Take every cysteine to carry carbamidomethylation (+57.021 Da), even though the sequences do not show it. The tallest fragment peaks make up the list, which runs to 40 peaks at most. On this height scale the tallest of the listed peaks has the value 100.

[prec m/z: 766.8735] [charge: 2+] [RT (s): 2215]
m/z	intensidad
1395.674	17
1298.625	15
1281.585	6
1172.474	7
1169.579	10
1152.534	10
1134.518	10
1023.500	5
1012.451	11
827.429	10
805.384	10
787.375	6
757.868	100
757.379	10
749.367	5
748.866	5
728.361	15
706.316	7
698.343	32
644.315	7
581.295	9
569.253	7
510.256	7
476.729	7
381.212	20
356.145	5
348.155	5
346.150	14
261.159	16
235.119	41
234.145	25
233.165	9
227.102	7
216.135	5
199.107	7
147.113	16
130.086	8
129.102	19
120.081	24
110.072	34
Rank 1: HPEENVVFAEFSK
How sure: confident, 99%
PTMs: none; Cleavages seen: 10 of 12; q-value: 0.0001; From protein: HMG box domain-containing protein (PSYICH_LOCUS7776, A0A9P0GC46); Protein positions: 246-258; Protein's organism: Psylliodes chrysocephalus; Observed mass: 1531.732 Da; Residues the ladder does not order: E4-V6
Labelled peaks: 757.87 is precursor-H2O++, 235.12 is b2, 110.07 is H immonium, 698.34 is y12++, 234.15 is y2, 120.08 is F immonium, 381.21 is y3, 129.10 is y1-H2O, 1395.67 is y12, 147.11 is y1, 1298.63 is y11, 728.36 is y6, 346.15 is b3-H2O, 827.43 is y7, 1169.58 is y10, 805.38 is b7, 1134.52 is b10-H2O, 1152.53 is b10, 581.30 is y5, 130.09 is y1-NH3, 227.10 is int. PE, 476.73 is b8++, 199.11 is int. PE-CO, 706.32 is b6, 569.25 is int. PEENV, 510.26 is y4, 1281.59 is b11-H2O, 787.38 is b7-H2O, 356.15 is int. PEE, 348.16 is int. FAE, 216.14 is y2-H2O

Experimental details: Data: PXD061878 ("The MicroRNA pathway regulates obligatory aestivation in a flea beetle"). The sample was prepared from Psylliodes chrysocephalus. Sample conditions: material: whole body, adult females (pool of 4). Digestion was done with trypsin. Instrument = Q Exactive; fragmentation = HCD.